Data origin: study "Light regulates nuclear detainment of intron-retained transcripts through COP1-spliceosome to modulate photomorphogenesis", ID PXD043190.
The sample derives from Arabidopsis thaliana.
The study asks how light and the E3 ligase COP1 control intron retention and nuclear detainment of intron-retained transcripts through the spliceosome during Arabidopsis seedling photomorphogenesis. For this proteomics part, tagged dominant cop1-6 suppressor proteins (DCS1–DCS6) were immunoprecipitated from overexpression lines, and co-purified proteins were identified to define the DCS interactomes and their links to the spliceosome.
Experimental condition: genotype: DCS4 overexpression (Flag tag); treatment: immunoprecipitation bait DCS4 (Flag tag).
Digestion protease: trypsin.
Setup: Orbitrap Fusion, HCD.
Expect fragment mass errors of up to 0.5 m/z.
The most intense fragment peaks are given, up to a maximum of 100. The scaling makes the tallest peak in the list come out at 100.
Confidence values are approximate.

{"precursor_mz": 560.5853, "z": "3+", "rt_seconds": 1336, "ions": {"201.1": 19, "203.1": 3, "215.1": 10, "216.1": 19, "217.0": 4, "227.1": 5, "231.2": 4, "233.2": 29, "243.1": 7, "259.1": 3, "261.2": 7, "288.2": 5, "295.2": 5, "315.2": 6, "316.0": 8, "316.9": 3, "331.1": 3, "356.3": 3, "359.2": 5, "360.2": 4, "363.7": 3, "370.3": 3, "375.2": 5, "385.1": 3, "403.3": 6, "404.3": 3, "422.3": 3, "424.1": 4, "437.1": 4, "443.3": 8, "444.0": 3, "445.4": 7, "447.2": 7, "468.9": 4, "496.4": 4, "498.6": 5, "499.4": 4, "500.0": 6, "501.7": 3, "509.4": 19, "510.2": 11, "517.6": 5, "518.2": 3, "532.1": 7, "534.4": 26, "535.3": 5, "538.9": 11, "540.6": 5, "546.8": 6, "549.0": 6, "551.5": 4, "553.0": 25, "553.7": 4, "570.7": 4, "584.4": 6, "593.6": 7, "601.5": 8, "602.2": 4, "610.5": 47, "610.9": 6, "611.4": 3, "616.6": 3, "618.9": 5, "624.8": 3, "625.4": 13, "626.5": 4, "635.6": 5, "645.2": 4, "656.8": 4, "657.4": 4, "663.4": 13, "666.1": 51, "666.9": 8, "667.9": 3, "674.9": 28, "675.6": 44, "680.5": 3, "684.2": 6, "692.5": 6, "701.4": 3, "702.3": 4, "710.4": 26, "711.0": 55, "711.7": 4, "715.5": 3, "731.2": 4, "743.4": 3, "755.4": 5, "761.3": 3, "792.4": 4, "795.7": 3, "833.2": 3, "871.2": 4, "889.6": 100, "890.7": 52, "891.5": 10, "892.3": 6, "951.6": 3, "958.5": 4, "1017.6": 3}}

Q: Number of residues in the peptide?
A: The peptide has 16 residues.

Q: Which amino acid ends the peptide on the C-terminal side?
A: K, lysine.

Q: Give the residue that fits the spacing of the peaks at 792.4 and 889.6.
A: The spacing of 97.2 matches proline (P), whose residue mass is 97.1.

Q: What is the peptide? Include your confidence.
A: EMAEDSKPEESSGGVK
Probability: 0.99
Other possibilities: none

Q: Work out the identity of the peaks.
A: y6 at 534.4, y8 at 792.4, y9 at 889.6, y11^2 at 553.0, y12^2 at 610.5, y13^2 at 674.9, y14^2 at 710.4, b2 at 261.2, y13-H2O^2 at 666.1, a2 at 233.2, y10^2 or b9^2 at 509.4, y7 or b6 at 663.4, y6 iso1 at 535.3, y9 iso1 at 890.7